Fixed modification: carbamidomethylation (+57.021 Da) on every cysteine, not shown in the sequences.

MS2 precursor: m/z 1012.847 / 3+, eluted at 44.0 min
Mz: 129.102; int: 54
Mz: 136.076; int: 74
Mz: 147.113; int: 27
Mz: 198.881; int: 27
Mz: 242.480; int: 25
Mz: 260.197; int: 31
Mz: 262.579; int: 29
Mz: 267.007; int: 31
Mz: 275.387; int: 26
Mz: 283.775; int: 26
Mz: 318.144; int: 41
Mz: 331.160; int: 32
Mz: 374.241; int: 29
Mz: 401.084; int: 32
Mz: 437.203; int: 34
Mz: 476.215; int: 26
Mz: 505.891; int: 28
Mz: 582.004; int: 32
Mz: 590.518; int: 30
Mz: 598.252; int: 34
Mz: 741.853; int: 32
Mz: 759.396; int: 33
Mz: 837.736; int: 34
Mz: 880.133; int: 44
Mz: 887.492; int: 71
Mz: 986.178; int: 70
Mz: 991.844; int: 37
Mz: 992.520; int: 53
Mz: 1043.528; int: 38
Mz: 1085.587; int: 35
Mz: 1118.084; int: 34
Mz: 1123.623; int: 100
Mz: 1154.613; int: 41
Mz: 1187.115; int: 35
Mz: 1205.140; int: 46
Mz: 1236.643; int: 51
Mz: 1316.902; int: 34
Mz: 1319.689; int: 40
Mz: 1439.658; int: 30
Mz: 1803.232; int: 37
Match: ATYTQTHM(ox)DFIIEAFKHVKENAANIK
Probability: 90%
Modified residues: oxidation on M8
Calculated mass: 3035.5175 Da
Backbone bonds with an ion: 8 of 25
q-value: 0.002
Taxon: Escherichia coli
Assigned peaks: 129.10 is y1-H2O, 136.08 is imm Y, 147.11 is y1, 260.20 is y2, 318.14 is b3-H2O, 331.16 is internal-TQT, 374.24 is y3, 437.20 is b4, 759.40 is y7, 887.49 is y8, 1123.62 is y10, 1236.64 is y21^2

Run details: In terms of species, the sample is from Escherichia coli. Recorded for this sample: material: Fanconi anaemia monoubiquitin ligase complex; extract: SCX fractionation; fraction: SCX 25 to 28. The peptides result from digestion with trypsin. Tandem mass spectra were obtained on Q Exactive.